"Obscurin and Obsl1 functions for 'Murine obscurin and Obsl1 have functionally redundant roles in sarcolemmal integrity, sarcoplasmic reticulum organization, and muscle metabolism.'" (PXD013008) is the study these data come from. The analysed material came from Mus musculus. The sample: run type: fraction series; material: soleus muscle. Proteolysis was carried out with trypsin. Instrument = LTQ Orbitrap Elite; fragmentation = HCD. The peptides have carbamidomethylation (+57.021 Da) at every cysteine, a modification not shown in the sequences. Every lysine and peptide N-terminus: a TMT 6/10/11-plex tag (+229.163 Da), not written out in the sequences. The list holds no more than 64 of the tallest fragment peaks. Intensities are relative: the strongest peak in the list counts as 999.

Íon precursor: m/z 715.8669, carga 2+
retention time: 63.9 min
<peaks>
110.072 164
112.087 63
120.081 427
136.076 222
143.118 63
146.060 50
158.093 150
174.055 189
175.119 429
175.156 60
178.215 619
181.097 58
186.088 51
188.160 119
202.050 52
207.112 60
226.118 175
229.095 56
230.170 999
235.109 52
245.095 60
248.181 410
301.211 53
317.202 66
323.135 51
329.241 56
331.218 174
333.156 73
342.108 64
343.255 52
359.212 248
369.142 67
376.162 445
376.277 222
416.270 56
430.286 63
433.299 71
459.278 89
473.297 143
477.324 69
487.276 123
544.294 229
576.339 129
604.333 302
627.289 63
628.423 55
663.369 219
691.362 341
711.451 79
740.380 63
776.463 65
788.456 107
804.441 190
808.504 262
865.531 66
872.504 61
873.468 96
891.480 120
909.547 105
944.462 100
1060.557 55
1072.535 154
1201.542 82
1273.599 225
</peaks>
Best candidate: EQGFLSFW[+31.9898]R, 0.90
Modified residues: dioxidation on W8
Calculated monoisotopic mass: 1429.7193 Da
Precursor error: -0.0 ppm
Matched intensity: 49%
From protein: ADP/ATP translocase 1 (Slc25a4, P48962)
Order not shown by the fragments: F7-W8
What each peak is: 175.119 = y1, 627.289 = y4, 740.380 = y5, 944.462 = y7, 1072.535 = y8, 359.212 = b1, 487.276 = b2, 544.294 = b3, 691.362 = b4, 804.441 = b5, 891.480 = b6, 158.093 = y1-17, 376.162 = y2-17, 873.468 = b6-18, 331.218 = a1, 459.278 = a2, 663.369 = a4, 333.156 = internal QGF, 112.087 = imm(R-17), 120.081 = imm(F), 230.170 = cleaved tag